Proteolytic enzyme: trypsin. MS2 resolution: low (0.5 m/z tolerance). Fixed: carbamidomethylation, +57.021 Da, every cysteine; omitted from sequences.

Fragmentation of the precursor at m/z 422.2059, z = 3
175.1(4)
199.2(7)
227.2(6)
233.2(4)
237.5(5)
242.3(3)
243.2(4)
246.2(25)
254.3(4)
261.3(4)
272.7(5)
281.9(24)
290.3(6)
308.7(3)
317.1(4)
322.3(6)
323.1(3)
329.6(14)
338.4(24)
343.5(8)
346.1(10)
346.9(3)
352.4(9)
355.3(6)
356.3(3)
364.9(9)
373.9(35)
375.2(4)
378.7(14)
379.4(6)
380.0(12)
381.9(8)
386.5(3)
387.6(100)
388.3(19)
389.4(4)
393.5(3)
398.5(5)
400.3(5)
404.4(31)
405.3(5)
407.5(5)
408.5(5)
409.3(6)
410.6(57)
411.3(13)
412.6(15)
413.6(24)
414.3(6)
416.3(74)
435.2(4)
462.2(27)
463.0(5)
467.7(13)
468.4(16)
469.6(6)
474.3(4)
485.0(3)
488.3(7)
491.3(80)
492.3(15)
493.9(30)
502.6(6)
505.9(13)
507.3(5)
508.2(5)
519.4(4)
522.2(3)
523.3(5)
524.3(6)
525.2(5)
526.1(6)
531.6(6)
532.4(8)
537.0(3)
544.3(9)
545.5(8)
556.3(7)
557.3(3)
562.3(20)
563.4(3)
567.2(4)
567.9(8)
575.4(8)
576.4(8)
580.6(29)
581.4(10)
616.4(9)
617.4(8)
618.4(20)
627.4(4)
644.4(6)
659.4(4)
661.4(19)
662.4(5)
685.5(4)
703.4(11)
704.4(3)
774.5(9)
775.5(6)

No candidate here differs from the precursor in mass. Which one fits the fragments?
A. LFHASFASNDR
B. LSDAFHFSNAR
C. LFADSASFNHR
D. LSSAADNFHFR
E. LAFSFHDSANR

Option A: LFHASFASNDR. The b and y ion matches total 21 for A, 7 for B, 7 for C, 6 for D and 10 for E.

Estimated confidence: very high
Fragment ions:
175.1  y1
290.3  y2
404.4  y3
491.3  y4
246.2  y4(2+)
562.3  y5
281.9  y5(2+)
261.3  b2
556.3  b5
703.4  b6
352.4  b6(2+)
774.5  b7
387.6  b7(2+)
493.9  y9-H2O(2+)
343.5  b6-H2O(2+)
416.3  prec-H2O(3+)
405.3  y3+i
492.3  y4+i
557.3  b5+i
563.4  y5+i
704.4  b6+i